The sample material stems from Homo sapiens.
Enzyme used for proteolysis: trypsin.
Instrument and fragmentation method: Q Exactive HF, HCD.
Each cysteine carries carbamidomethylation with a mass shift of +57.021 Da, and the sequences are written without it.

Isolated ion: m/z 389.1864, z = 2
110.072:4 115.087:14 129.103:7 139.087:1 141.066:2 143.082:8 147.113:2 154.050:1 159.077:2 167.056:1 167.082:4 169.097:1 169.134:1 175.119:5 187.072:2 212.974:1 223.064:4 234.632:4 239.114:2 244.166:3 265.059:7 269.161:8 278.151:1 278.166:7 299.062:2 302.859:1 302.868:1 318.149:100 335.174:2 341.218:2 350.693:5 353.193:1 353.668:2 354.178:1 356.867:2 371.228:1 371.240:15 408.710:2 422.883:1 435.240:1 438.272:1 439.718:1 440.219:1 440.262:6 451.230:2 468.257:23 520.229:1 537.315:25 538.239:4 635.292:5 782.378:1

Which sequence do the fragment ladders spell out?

Precursor record: m/z 389.1864 | charge 2+ | neutral mass 776.358 Da.

For the y series, read from the C-terminus and start from water plus a proton (19.018):
y1 175.119: +156.101 = R
y3 371.240: +196.121 = a gap that fits P + V (order open)
y4 538.239: +166.999 = S(+79.97)
y5 635.292: +97.053 = P
Final y -> MH+: 142.07 = maybe A + A

Result: <gap 142.07>PS(ph)<gap 196.121>R, incomplete where a mass is shown.

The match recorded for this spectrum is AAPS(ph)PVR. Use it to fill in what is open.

142.07 Da is AA, whose residues add up to 142.074.
196.121 Da is PV, whose residues add up to 196.121.
Its calculated mass is 776.358 Da, and the precursor gives 776.358.

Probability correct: 99%
Matched peaks: 318.149 is y5 2+; 537.315 is y5-H3PO4; 371.240 is y3; 115.087 is a2; 143.082 is b2; 269.161 is y5-H3PO4 2+; 265.059 is int PS(ph); 440.262 is y4-H3PO4; 175.119 is y1; 635.292 is y5; 538.239 is y4; 353.668 is y6 2+; 520.229 is y4-H2O; 169.097 is int AP